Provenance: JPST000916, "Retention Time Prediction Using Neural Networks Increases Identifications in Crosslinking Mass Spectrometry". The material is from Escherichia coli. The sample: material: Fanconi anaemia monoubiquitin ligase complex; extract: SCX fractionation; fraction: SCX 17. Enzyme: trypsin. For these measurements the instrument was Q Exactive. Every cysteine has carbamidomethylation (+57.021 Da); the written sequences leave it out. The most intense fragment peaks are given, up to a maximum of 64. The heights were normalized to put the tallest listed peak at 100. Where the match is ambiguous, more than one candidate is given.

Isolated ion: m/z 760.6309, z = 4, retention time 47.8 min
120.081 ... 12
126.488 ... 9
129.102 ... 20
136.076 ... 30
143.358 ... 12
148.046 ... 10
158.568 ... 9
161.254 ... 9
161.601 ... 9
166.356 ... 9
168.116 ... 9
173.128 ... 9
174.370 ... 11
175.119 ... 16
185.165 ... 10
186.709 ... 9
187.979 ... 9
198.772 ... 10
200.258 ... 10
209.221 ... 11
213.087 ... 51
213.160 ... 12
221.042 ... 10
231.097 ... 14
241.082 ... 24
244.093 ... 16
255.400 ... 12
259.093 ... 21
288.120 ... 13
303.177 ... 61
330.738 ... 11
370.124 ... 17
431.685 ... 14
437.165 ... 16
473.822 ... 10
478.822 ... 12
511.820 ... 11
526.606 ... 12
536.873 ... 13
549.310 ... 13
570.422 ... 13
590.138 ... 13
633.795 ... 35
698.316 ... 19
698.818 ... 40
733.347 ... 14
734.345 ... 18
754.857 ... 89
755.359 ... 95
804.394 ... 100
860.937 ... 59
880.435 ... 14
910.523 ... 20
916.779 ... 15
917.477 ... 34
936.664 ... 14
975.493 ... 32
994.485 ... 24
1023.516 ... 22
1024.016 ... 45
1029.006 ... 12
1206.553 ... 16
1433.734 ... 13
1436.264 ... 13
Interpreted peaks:
- 175.119: y(1)+ +R
- 303.177: y(3)+ +GA
- 734.345: y(8)+
- 633.795: y(12)++
- 698.316: y(13)++ +E
- 754.857: y(14)++ +L
- 804.394: y(15)++ +V
- 860.937: y(16)++ +L
- 917.477: y(17)++ +L
- 1023.516: y(19)++ +PD
- 880.435: b(8)+
- 994.485: b(9)+ +N
- 1206.553: b(11)+ +PD
- 185.165: int LV-CO
- 213.087: int PD
- 213.160: int LV
- 231.097: int TE
- 244.093: int EN
- 120.081: imm(F)
- 136.076: imm(Y)
- 755.359: y(14)++ 13C
- 1024.016: y(19)++ 13C
ID: AKTVYSTENPDLLVLEFRNDTSAGDGAR, 0.90
PTMs: none | Theoretical neutral mass: 3038.4945 Da | Share of listed intensity explained: 58% | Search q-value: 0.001 | Organism: Escherichia coli | Precursor neutral mass: 3038.494 Da | Order taken from the database: A1-E8, P10-D11, F17-D20, T21-D25, G26-A27